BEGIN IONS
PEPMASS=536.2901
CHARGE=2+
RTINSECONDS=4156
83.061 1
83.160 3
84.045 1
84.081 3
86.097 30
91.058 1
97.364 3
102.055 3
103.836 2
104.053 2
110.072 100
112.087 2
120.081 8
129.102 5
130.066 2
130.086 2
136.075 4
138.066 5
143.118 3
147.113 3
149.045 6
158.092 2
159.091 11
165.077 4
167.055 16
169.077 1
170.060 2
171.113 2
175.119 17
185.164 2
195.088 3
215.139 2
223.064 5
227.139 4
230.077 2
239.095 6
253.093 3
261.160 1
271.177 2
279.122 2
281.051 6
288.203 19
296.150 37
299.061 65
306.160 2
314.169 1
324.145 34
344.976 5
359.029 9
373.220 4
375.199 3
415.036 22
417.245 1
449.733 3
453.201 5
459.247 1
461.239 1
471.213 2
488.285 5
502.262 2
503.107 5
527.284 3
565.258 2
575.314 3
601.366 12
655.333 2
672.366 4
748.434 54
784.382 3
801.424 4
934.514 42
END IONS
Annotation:
- y1, 175.119
- y2, 288.203
- y3, 417.245
- y4, 488.285
- y5, 601.366
- y6, 748.434
- y7, 934.514
- b2, 324.145
- b3, 471.213
- b5, 655.333
- b6, 784.382
- y1-NH3, 158.092
- y2-NH3, 271.177
- y7-NH3 2+, 459.247
- b3-H2O, 453.201
- a2, 296.150
- precursor-H2O 2+, 527.284
- int(FL), 261.160
- int(LAE), 314.169
- int(FLAE), 461.239
- immonium E-H2O, 84.045
- immonium L/I, 86.097
- immonium E, 102.055
- immonium H, 110.072
- immonium R-NH3, 112.087
- immonium F, 120.081
- immonium W, 159.091
Plausible peptides:
* HWFLAELR | near certain
Calculated mass: 1070.5661 Da
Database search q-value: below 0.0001
Protein's organism: Paracoccus denitrificans
Residues the ladder does not order: none

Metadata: This sample is of Paracoccus denitrificans SD1 origin. Experimental condition: material: cells. The peptides come from proteins digested with trypsin. How were the spectra acquired? On Orbitrap Exploris 480, using HCD.